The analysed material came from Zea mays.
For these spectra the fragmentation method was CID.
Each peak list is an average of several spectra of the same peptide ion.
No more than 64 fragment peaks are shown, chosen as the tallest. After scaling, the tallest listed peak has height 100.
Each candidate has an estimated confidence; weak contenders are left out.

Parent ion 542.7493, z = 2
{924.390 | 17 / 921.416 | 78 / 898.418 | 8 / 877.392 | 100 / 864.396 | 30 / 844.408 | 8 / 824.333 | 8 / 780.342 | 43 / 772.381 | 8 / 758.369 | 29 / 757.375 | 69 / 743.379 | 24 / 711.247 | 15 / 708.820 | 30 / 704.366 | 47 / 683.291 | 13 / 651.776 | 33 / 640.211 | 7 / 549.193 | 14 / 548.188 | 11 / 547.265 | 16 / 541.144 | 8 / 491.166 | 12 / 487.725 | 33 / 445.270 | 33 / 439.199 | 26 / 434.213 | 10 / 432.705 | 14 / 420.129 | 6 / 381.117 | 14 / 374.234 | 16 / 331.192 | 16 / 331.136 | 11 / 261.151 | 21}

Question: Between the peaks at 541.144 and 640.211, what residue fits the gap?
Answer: The residue matching the gap of 99.067 is valine (V), residue mass 99.068.

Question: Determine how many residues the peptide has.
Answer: 9 amino acid residues.

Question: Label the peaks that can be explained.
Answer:
m/z 261.15: y2 +NK
m/z 374.23: y3 +I
m/z 445.27: y4 +A
m/z 704.37: y6 +C(cam)V
m/z 864.40: y7 +C(cam)
m/z 432.71: y7^2+
m/z 921.42: y8 +G
m/z 381.12: b3 +YGC(cam)
m/z 541.14: b4 +C(cam)
m/z 640.21: b5 +V
m/z 711.25: b6 +A
m/z 824.33: b7 +I
m/z 331.14: internal-C(cam)VA
m/z 420.13: internal-C(cam)C(cam)V
m/z 491.17: internal-C(cam)C(cam)VA

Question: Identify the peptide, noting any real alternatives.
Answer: {"YGC(cam)C(cam)VAINK": "high"}